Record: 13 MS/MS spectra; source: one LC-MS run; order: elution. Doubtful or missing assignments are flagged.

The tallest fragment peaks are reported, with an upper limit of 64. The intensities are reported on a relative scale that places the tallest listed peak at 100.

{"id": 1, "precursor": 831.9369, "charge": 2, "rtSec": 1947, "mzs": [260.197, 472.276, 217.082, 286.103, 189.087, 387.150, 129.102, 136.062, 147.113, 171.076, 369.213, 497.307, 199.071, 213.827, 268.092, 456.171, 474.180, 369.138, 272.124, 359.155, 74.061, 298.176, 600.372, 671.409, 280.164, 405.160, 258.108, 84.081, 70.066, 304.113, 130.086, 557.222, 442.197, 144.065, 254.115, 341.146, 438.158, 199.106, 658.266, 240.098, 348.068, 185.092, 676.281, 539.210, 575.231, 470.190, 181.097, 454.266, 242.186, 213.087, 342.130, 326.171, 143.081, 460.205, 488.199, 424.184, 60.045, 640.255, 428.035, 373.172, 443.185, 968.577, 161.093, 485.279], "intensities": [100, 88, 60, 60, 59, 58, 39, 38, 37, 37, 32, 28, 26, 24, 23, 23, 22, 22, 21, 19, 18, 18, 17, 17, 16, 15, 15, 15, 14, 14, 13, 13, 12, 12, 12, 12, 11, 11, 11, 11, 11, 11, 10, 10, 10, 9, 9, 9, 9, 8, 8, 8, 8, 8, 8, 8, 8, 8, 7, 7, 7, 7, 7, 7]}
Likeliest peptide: DTSTSTTPTVAKPDLK at M+1
Est. probability: 99%
Ion assignments:
60.045	imm(S)
70.066	imm(P)
74.061	imm(T)
84.081	imm(K-NH3)
129.102	y1-H2O
130.086	y1-NH3
147.113	y1
181.097	int. TP-H2O
185.092	int. PD-CO
189.087	a2
199.071	b2-H2O
199.106	int. TP
213.087	int. PD
217.082	b2
242.186	y2-H2O
260.197	y2
280.164	int. PTV-H2O
286.103	b3-H2O
298.176	int. PTV
304.113	b3
326.171	int. PDL
369.213	int. PTVA
387.150	b4-H2O
405.160	b4
454.266	y4-H2O
472.276	y4
474.180	b5-H2O
497.307	int. PTVAK
575.231	b6-H2O
600.372	y5
671.409	y6
676.281	b7-H2O
968.577	y9

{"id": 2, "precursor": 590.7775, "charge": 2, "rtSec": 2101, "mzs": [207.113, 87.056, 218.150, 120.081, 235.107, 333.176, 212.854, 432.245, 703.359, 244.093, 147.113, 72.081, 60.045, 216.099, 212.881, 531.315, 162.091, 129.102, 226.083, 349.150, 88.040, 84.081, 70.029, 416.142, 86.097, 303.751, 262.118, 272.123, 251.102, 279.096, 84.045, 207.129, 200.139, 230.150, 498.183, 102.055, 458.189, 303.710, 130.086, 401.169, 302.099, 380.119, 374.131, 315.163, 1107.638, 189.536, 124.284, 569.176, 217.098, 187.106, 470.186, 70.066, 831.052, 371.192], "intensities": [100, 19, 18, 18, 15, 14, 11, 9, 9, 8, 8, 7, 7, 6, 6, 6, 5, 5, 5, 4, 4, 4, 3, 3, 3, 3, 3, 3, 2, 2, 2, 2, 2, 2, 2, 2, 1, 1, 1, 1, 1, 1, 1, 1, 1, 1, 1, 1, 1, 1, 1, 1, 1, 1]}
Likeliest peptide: SFNEGDVVDAK
Est. probability: 99%
Ion assignments:
60.045	a1
72.081	imm(V)
84.045	imm(E-H2O)
84.081	imm(K-NH3)
87.056	imm(N)
88.040	imm(D)
102.055	imm(E)
120.081	imm(F)
129.102	y1-H2O
130.086	y1-NH3
147.113	y1
200.139	y2-H2O
207.113	a2
216.099	int. NE-CO
217.098	b2-H2O
218.150	y2
226.083	int. NE-H2O
235.107	b2
244.093	int. NE
262.118	int. FN
272.123	int. GDV
302.099	int. EGD
315.163	y3-H2O
333.176	y3
349.150	b3
371.192	int. GDVV
401.169	int. EGDV
416.142	int. NEGD
432.245	y4
531.315	y5
703.359	y7

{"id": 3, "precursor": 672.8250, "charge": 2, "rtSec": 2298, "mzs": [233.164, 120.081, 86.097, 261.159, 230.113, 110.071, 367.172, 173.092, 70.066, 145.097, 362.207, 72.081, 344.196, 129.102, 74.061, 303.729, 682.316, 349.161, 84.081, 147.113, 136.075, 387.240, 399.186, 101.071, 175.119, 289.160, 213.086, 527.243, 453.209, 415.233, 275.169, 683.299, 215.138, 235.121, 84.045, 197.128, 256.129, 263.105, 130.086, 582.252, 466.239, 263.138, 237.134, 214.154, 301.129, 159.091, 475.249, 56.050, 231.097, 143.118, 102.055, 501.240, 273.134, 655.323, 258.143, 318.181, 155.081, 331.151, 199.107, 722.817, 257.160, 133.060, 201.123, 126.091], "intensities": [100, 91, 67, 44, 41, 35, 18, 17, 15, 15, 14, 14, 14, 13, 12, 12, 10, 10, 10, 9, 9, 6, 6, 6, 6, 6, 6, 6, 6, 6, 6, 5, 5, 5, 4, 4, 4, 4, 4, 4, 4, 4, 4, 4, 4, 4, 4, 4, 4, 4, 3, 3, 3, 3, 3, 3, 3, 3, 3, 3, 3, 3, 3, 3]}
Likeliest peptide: FLTATESEVHPN
Est. probability: 99%
Ion assignments:
70.066	imm(P)
72.081	imm(V)
74.061	imm(T)
84.045	imm(E-H2O)
86.097	imm(L/I)
102.055	imm(E)
110.071	imm(H)
120.081	imm(F)
133.060	y1
145.097	int. TA-CO
155.081	int. TA-H2O
173.092	int. TA
197.128	int. LT-H2O
213.086	y2-NH3
215.138	int. LT
230.113	y2
231.097	int. TE
233.164	a2
235.121	int. HP
237.134	int. VH
261.159	b2
344.196	b3-H2O
349.161	y3-H2O
362.207	b3
367.172	y3
415.233	b4-H2O
453.209	int. SEVH
466.239	y4
682.316	y6

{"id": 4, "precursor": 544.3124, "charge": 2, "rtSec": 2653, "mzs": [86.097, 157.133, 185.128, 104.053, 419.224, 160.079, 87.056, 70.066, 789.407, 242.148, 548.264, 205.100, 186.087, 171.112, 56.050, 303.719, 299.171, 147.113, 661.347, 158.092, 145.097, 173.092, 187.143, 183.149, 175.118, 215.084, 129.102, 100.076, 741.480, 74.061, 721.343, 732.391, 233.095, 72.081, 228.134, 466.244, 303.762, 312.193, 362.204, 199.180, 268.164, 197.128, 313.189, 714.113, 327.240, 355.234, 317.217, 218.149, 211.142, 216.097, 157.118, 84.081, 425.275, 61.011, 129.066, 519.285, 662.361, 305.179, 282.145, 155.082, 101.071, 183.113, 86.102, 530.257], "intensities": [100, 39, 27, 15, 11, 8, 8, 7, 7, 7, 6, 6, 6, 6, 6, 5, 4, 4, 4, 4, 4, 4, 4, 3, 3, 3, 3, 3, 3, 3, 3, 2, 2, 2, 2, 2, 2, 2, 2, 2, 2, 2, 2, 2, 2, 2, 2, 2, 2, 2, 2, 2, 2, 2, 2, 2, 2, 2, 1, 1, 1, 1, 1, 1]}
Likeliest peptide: ALLGAIEGGGTK at M+1
Est. probability: 99%
Ion assignments:
74.061	imm(T)
84.081	imm(K-NH3)
86.097	imm(L/I)
101.071	int. GA-CO
129.066	int. GA
129.102	y1-H2O
147.113	y1
157.133	a2
171.112	int. LG
185.128	b2
216.097	int. GGT
242.148	int. LGA
305.179	y3
327.240	a4
355.234	b4
362.204	y4
419.224	y5
530.257	y6-H2O
548.264	y6
661.347	y7
732.391	y8
789.407	y9

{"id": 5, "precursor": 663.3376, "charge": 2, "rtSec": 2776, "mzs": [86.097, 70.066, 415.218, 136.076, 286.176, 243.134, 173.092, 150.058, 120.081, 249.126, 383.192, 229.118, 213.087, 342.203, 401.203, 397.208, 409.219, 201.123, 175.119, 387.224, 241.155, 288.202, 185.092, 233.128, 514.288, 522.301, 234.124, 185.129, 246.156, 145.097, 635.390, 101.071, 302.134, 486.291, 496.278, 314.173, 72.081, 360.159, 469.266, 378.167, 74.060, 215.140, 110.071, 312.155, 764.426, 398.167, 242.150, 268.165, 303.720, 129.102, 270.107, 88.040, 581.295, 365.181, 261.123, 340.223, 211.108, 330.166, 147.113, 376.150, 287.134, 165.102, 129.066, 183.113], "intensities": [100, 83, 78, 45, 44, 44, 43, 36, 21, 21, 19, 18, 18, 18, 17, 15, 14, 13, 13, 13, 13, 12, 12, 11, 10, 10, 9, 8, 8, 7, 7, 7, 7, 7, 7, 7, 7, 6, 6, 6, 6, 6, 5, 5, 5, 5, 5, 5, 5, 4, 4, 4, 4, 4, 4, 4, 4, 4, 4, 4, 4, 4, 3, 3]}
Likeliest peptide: YPDGQELLYAR at M+1
Est. probability: 85%
Ion assignments:
70.066	imm(P)
86.097	imm(L/I)
88.040	imm(D)
101.071	imm(Q)
136.076	imm(Y)
175.119	y1
233.128	a2
246.156	y2
261.123	b2
270.107	int. PDG
376.150	b3
398.167	int. PDGQ
409.219	y3
522.301	y4
581.295	y10^2+
635.390	y5
764.426	y6

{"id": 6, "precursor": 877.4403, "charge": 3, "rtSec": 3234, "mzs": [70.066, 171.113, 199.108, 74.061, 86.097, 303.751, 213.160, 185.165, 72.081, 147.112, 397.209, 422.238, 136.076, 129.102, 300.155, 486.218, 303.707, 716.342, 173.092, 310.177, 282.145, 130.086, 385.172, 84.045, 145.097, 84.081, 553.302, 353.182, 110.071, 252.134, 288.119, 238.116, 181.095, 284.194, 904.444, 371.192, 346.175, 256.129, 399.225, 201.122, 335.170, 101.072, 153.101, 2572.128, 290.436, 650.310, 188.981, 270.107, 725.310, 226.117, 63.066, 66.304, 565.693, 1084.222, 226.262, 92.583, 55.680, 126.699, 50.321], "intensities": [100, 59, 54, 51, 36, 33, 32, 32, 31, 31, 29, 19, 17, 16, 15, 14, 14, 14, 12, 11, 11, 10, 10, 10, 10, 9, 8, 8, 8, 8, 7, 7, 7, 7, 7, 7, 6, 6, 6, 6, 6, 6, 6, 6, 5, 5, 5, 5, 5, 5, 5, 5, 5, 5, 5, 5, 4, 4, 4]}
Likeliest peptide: TPTADLEDDRPQLPDEVALGVSYK at M+1
Est. probability: 90%
Ion assignments:
70.066	imm(P)
72.081	imm(V)
74.061	y1^2+
84.045	imm(E-H2O)
84.081	imm(K-NH3)
86.097	imm(L/I)
101.072	imm(Q)
129.102	y1-H2O
130.086	y1-NH3
136.076	imm(Y)
145.097	int. TA-CO
147.112	y1
171.113	a2
173.092	int. TA
181.095	b2-H2O
199.108	b2
226.117	int. PQ
270.107	int. TAD-H2O
282.145	b3-H2O
288.119	int. TAD
300.155	b3
310.177	y2
353.182	b4-H2O
371.192	b4
385.172	int. PTAD
397.209	y3
486.218	b5
553.302	y5

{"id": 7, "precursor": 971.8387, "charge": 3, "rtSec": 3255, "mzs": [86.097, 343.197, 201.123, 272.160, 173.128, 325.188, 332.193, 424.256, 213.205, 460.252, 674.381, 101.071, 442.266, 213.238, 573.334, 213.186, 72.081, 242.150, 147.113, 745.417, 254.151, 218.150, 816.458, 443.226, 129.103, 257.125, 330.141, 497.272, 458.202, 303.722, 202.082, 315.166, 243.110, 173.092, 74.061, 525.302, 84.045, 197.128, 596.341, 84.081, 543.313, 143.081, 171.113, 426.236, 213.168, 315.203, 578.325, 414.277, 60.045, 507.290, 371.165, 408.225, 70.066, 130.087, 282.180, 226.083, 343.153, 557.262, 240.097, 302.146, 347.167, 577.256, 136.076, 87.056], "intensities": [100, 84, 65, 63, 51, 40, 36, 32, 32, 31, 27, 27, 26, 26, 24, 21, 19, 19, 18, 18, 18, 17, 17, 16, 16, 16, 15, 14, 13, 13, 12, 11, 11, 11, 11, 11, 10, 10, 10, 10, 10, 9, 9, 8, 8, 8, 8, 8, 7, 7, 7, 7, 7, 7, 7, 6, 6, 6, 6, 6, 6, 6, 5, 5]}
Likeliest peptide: TVAAVTADQNN(deam)GLTAISNQQVAATLQNAK
Est. probability: 45%
Other possibilities: TVAAVTADQNNGLTAISNQQVAATLQNAK at M+1 (confidence 20%); TVAAVTADQNNGLTAISN(deam)QQVAATLQNAK (confidence 10%); TVAAVTADQN(deam)NGLTAISNQQVAATLQNAK (confidence 10%)
The extra dalton could be deamidation or an isotope peak.
Ion assignments for the leading candidate:
60.045	imm(S)
72.081	imm(V)
74.061	y1^2+
84.045	imm(Q-NH3)
84.081	imm(K-NH3)
86.097	imm(L/I)
87.056	imm(N)
101.071	imm(Q)
129.103	y1-H2O
130.087	y1-NH3
143.081	int. AA
147.113	y1
171.113	int. VA
173.092	int. TA
173.128	a2
201.123	b2
202.082	int. SN
218.150	y2
242.150	int. LQ
243.110	int. QN
254.151	b3-H2O
257.125	int. QQ
272.160	b3
315.166	y3-NH3
315.203	a4
325.188	b4-H2O
330.141	int. SNQ
332.193	y3
343.197	b4
371.165	int. NQQ
424.256	b5-H2O
442.266	b5
443.226	y4-NH3
458.202	int. SNQQ
460.252	y4
525.302	b6-H2O
543.313	b6
573.334	y5
596.341	b7-H2O
674.381	y6
745.417	y7
816.458	y8

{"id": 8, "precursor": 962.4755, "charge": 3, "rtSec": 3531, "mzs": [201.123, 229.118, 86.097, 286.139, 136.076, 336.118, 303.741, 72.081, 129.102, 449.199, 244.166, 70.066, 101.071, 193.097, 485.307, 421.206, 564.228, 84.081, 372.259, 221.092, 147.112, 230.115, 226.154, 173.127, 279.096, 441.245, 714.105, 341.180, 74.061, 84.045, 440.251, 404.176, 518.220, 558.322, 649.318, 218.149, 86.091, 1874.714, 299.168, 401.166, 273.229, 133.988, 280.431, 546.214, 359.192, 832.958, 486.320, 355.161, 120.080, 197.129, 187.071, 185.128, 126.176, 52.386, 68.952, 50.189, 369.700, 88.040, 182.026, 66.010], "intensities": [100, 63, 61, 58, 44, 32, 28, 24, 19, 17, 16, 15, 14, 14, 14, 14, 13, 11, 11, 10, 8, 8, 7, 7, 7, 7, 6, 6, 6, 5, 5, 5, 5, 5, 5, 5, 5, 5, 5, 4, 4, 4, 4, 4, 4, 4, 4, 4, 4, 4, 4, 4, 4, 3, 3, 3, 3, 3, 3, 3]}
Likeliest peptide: DLGYDISTQSGLTVAM(ox)TDVTELADKPK at M+1
Est. probability: 90%
Ion assignments:
70.066	imm(P)
72.081	imm(V)
74.061	y1^2+
84.045	imm(E-H2O)
84.081	imm(K-NH3)
86.097	imm(L/I)
88.040	a1
101.071	imm(Q)
129.102	y1-H2O
136.076	imm(Y)
147.112	y1
185.128	int. LA
187.071	int. AD
193.097	int. GY-CO
201.123	a2
221.092	int. GY
226.154	y2-H2O
229.118	b2
244.166	y2
279.096	int. YD
286.139	b3
336.118	int. GYD
341.180	int. DKP
359.192	int. SGLT
372.259	y3
404.176	int. STQS
421.206	a4
449.199	b4
546.214	b5-H2O
558.322	y5
564.228	b5

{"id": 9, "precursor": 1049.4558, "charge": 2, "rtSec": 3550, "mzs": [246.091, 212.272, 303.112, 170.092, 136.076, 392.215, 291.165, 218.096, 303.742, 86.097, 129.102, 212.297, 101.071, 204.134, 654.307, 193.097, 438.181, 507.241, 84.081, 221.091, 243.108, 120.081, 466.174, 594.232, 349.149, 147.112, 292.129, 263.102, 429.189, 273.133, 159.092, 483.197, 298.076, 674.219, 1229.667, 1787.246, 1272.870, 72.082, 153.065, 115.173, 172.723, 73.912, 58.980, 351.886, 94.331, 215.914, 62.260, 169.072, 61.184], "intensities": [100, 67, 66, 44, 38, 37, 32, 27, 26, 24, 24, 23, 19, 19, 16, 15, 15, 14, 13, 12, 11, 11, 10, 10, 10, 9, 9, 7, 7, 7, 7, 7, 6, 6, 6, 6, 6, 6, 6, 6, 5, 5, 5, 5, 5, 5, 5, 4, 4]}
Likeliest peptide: NMGYQNWISGEYFDTSGK at M+1
Est. probability: 98%
Ion assignments:
84.081	imm(K-NH3)
86.097	imm(L/I)
101.071	imm(Q)
120.081	imm(F)
129.102	y1-H2O
136.076	imm(Y)
147.112	y1
159.092	imm(W)
193.097	int. GY-CO
204.134	y2
218.096	a2
221.091	int. GY
243.108	int. QN
246.091	b2
263.102	int. FD
291.165	y3
292.129	int. YQ
303.112	b3
349.149	int. GYQ
392.215	y4
429.189	int. QNW
438.181	a4
466.174	b4
507.241	y5
594.232	b5
654.307	y6

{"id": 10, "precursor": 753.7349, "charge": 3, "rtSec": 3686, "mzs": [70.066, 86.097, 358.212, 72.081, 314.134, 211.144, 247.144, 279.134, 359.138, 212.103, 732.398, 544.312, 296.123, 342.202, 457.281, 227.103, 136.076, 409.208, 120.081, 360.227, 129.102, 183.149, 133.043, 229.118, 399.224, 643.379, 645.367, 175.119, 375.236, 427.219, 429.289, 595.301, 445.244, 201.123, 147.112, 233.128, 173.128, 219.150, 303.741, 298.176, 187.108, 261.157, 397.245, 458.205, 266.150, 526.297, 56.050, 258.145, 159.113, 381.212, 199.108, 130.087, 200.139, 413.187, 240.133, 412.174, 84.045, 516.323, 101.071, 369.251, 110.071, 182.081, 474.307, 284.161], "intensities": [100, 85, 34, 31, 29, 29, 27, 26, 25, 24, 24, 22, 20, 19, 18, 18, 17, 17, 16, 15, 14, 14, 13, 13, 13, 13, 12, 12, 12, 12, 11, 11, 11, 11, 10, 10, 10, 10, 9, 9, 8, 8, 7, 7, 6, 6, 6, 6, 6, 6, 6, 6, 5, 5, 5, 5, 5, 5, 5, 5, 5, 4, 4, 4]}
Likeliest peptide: VSPLFVPESIPNM(ox)VSGNVSLR at M+1
Est. probability: 99%
Ion assignments:
70.066	imm(P)
72.081	imm(V)
84.045	imm(E-H2O)
86.097	imm(L/I)
120.081	imm(F)
159.113	a2
173.128	int. SI-CO
175.119	y1
183.149	int. PL-CO
187.108	b2
199.108	int. PE-CO
201.123	int. SI
211.144	int. PL
212.103	int. PN
219.150	int. FV-CO
227.103	int. PE
247.144	int. FV
261.157	int. LF
266.150	b3-H2O
284.161	b3
296.123	int. PES-H2O
298.176	int. SPL
314.134	int. PES
358.212	y3-NH3
359.138	int. PNM(ox)
360.227	int. LFV
369.251	a4
375.236	y3
397.245	b4
427.219	int. PESI
445.244	int. SPLF
457.281	y4-NH3
458.205	int. PNM(ox)V
474.307	y4
526.297	b5-H2O
544.312	b5
595.301	y11^2+
643.379	b6
645.367	y6
732.398	y7

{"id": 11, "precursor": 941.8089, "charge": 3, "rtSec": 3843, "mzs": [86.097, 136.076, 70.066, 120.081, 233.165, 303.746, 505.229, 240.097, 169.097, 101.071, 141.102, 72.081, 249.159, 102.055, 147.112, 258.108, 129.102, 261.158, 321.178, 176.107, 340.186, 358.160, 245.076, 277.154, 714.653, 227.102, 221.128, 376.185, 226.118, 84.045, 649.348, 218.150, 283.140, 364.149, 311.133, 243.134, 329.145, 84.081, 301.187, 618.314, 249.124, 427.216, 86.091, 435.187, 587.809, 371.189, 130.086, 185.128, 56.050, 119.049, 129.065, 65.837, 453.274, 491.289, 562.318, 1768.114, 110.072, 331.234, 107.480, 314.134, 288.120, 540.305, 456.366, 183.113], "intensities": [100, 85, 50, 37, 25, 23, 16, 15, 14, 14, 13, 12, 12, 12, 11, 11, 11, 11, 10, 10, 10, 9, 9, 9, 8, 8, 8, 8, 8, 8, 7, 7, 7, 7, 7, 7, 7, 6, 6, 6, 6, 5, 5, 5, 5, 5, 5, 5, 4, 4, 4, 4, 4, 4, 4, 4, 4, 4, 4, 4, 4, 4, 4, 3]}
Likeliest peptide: FIDEISPELIEQAYPAGGSGVSAGLSSK at M+1
Est. probability: 85%
Ion assignments:
70.066	imm(P)
72.081	imm(V)
84.045	imm(E-H2O)
84.081	imm(K-NH3)
86.097	imm(L/I)
101.071	imm(Q)
102.055	imm(E)
120.081	imm(F)
129.065	int. AG
129.102	y1-H2O
130.086	y1-NH3
136.076	imm(Y)
141.102	int. PA-CO
147.112	y1
169.097	int. PA
226.118	int. PAG
227.102	int. PE
233.165	a2
240.097	int. EQ-H2O
243.134	int. EI
245.076	int. DE
258.108	int. EQ
261.158	b2
283.140	int. PAGG
311.133	int. EQA-H2O
314.134	int. SPE
321.178	y3
329.145	int. EQA
340.186	int. PEL
358.160	int. IDE
376.185	b3
427.216	int. EISP
453.274	int. PELI
491.289	y5
505.229	b4
562.318	y6
587.809	y14^2+
618.314	b5
649.348	y7

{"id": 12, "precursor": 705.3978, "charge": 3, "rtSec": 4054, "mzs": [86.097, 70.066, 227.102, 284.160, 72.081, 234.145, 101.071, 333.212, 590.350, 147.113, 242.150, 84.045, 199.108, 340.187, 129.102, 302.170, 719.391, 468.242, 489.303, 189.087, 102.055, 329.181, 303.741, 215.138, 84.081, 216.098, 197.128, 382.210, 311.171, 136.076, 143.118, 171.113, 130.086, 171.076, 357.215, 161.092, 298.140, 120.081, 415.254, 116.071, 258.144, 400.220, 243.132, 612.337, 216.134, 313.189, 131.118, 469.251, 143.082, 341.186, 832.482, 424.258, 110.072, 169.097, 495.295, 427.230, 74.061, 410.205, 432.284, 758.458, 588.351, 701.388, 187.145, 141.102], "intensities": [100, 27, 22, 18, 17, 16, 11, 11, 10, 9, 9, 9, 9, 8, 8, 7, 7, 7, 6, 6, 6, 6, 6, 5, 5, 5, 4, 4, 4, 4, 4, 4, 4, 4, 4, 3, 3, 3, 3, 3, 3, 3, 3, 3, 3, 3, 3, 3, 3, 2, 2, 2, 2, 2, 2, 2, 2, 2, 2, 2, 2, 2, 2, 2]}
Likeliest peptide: STLLNTLAPELQLETGVVSK at M+1
Est. probability: 99%
Ion assignments:
70.066	imm(P)
72.081	imm(V)
74.061	y1^2+
84.045	imm(E-H2O)
84.081	imm(K-NH3)
86.097	imm(L/I)
101.071	imm(Q)
102.055	imm(E)
129.102	y1-H2O
130.086	y1-NH3
141.102	int. AP-CO
147.113	y1
161.092	a2
169.097	int. AP
171.076	b2-H2O
187.145	int. TL-CO
189.087	b2
197.128	int. TL-H2O
199.108	int. PE-CO
215.138	int. TL
216.098	int. NT
216.134	y2-H2O
227.102	int. PE
234.145	y2
242.150	int. LQ
243.132	int. EL
258.144	int. TGV
284.160	b3-H2O
298.140	int. APE
302.170	b3
311.171	int. LNT-H2O
329.181	int. LNT
333.212	y3
340.187	int. PEL
357.215	int. TGVV
400.220	int. NTLA
415.254	b4
432.284	y4
468.242	int. PELQ
489.303	y5
590.350	y6
612.337	b6-H2O
701.388	y7-H2O
719.391	y7
832.482	y8

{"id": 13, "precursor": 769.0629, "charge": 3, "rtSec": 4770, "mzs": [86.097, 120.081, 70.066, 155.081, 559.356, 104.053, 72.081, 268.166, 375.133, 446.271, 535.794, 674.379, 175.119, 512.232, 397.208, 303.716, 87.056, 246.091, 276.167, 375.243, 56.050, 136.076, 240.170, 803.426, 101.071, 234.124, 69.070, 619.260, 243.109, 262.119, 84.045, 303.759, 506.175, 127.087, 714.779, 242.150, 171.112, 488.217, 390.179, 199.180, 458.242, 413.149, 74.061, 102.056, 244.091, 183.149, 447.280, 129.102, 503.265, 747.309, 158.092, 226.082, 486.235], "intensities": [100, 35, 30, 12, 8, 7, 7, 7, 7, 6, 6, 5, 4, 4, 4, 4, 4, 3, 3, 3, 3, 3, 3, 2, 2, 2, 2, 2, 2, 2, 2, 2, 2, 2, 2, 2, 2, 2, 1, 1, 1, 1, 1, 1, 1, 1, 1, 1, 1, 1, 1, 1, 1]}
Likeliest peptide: MNEMLQNFILPGLEDLAVTR at M+1
Est. probability: 98%
Ion assignments:
70.066	imm(P)
72.081	imm(V)
74.061	imm(T)
84.045	imm(E-H2O)
86.097	imm(L/I)
87.056	imm(N)
101.071	imm(Q)
102.056	imm(E)
104.053	imm(M)
120.081	imm(F)
127.087	int. PG-CO
155.081	int. PG
158.092	y1-NH3
171.112	int. GL
175.119	y1
226.082	int. NE-H2O
234.124	int. NF-CO
242.150	int. LQ
243.109	int. QN
244.091	int. NE
246.091	b2
262.119	int. NF
268.166	int. LPG
276.167	y2
375.133	b3
390.179	int. QNF
397.208	int. PGLE
446.271	y4
488.217	int. NEML
503.265	int. LQNF
506.175	b4
512.232	int. PGLED
535.794	y10^2+
559.356	y5
619.260	b5
674.379	y6
747.309	b6
803.426	y7

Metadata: The analysed material came from Fructobacillus tropaeoli. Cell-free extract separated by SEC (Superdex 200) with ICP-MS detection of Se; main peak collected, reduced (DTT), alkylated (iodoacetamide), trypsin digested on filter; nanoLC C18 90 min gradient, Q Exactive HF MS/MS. Sample conditions: strain: CRL 2034; material: cell-free extract; medium: MRSf; time: 24 h growth; extract: size-exclusion chromatography selenium peak fraction, trypsin digest. Enzyme: trypsin. Peptides were fragmented with HCD and the spectra were recorded on Q Exactive HF.